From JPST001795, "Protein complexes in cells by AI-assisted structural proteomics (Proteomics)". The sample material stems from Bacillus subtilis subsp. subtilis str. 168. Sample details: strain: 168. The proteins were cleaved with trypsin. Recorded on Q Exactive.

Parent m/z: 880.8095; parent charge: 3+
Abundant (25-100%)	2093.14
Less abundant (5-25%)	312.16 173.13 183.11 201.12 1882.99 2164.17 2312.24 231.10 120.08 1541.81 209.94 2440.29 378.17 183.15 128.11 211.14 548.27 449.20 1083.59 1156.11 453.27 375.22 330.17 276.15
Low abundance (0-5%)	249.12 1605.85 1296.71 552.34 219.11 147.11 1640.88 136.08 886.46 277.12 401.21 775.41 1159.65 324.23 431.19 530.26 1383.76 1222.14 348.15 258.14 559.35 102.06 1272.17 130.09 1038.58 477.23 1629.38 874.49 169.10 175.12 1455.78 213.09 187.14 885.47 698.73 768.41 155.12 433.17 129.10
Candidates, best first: {"VTEFAPILEVSASHITAVTDALVEK": 0.99}
Mods: none; Molecular formula: C119H194N28O39; Calculated mass: 2639.4058 Da; Precursor error: +0.3 ppm; Bond coverage: 17 of 24; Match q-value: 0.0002; Protein: Uncharacterized HTH-type transcriptional regulator YpoP (ypoP, P54182); Residues: 53-77; Species: Bacillus subtilis
Matched peaks: 102.06 [immonium E], 120.08 [immonium F], 129.10 [y1-H2O], 130.09 [y1-NH3], 147.11 [y1], 169.10 [int. AP], 173.13 [a2], 183.11 [b2-H2O], 183.15 [int. PI-CO], 201.12 [b2], 211.14 [int. PI], 213.09 [int. TE-H2O], 219.11 [int. FA], 231.10 [int. TE], 249.12 [int. EF-CO], 258.14 [y2-H2O], 276.15 [y2], 277.12 [int. EF], 312.16 [b3-H2O], 324.23 [int. PIL], 330.17 [b3], 348.15 [int. EFA], 375.22 [y3], 378.17 [int. TEF], 449.20 [int. TEFA], 453.27 [int. PILE], 477.23 [b4], 530.26 [b5-H2O], 548.27 [b5], 552.34 [int. PILEV], 559.35 [y5], 775.41 [y7], 874.49 [y8], 885.47 [y17++], 1038.58 [y20-NH3++], 1156.11 [y22++], 1159.65 [y11], 1296.71 [y12], 1383.76 [y13], 1541.81 [y15], 1640.88 [y16], 1882.99 [y18], 2093.14 [y20], 2164.17 [y21], 2440.29 [y23]